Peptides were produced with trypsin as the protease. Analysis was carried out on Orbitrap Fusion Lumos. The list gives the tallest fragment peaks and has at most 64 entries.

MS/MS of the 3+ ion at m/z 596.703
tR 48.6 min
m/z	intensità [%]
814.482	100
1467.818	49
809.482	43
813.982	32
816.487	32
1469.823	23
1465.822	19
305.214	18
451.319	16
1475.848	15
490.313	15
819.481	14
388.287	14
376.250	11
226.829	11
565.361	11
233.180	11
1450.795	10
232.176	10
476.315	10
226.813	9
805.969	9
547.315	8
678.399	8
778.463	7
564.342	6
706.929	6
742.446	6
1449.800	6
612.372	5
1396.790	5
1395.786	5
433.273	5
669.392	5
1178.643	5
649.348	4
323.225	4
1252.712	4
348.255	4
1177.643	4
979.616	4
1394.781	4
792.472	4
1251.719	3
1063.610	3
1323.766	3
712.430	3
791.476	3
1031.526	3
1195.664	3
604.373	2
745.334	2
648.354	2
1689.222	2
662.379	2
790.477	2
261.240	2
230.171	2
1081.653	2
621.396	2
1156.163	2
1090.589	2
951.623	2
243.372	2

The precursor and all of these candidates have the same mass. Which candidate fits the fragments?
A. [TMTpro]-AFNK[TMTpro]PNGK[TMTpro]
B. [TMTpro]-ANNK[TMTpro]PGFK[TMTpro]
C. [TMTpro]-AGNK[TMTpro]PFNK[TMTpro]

Answer: C ([TMTpro]-AGNK[TMTpro]PFNK[TMTpro]). Matches among the b and y ions: 4 for A, 4 for B and 13 for C.

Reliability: firm
Annotated peaks: cleaved tag 305.214; a1 348.255; b1 376.250; b2 433.273; y1 451.319; b4 2+ 490.313; b3 547.315; y2 565.361; internal-GNK[TMTpro] 604.373; b6 2+ 612.372; y5 2+ 621.396; b7 2+ 669.392; y7 2+ 706.929; y3 712.430; y4-H2O 791.476; y4 809.482; a4 951.623; b4 979.616